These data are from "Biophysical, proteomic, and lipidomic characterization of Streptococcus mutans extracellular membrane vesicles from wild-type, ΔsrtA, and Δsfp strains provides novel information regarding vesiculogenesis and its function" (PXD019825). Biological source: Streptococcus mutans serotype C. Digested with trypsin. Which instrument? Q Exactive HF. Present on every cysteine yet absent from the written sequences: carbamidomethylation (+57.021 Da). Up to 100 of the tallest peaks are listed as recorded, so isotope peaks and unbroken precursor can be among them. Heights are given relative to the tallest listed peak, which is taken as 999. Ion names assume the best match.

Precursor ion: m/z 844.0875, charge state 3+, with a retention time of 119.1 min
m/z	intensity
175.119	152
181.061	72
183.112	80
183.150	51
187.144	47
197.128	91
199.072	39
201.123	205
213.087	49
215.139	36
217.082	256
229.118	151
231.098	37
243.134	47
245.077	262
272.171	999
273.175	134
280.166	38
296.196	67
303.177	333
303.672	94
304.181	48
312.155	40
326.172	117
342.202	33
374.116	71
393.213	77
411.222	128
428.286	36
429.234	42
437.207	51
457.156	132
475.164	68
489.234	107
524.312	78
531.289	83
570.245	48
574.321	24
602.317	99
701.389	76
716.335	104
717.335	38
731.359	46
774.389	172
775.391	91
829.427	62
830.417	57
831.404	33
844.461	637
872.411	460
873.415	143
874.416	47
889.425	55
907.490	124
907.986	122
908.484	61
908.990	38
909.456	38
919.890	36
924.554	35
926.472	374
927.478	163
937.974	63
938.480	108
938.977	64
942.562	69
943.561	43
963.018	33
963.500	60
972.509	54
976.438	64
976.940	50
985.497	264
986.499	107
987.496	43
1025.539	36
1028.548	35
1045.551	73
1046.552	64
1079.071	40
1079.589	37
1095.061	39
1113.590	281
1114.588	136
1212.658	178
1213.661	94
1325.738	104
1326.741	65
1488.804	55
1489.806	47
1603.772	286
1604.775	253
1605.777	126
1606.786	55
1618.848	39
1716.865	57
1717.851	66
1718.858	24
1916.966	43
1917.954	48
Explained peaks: 175.119 is y1, 303.177 is y2, 531.289 is y4, 872.411 is y7, 985.497 is y8, 1113.590 is y9, 1212.658 is y10, 1325.738 is y11, 1488.804 is y12, 907.490 is y15++, 1028.548 is y17++, 1079.071 is y18++, 245.077 is b2, 374.116 is b3, 475.164 is b4, 963.500 is y16-NH3++, 457.156 is b4-H2O, 570.245 is b5-H2O, 217.082 is a2, 326.172 is internal EPV, 489.234 is internal PVEY, 602.317 is internal PVEYL, 701.389 is internal PVEYLV, 304.181 is y2 M+1, 873.415 is y7 M+1, 874.416 is y7 M+2, 907.986 is y15++ M+1, 908.484 is y15++ M+2, 908.990 is y15++ M+3, 986.499 is y8 M+1, 987.496 is y8 M+2, 1114.588 is y9 M+1, 1213.661 is y10 M+1, 1326.741 is y11 M+1, 1489.806 is y12 M+1
Best match: DEETLEPVEYLVKLPEDIDQR (very high, 99%)
Explained intensity: 40%
Bond coverage: 13 of 20
Measured neutral mass: 2529.241 Da
Order not shown by the fragments: D1-E2, L5-E6, P7-E9, P15-D17, I18-D19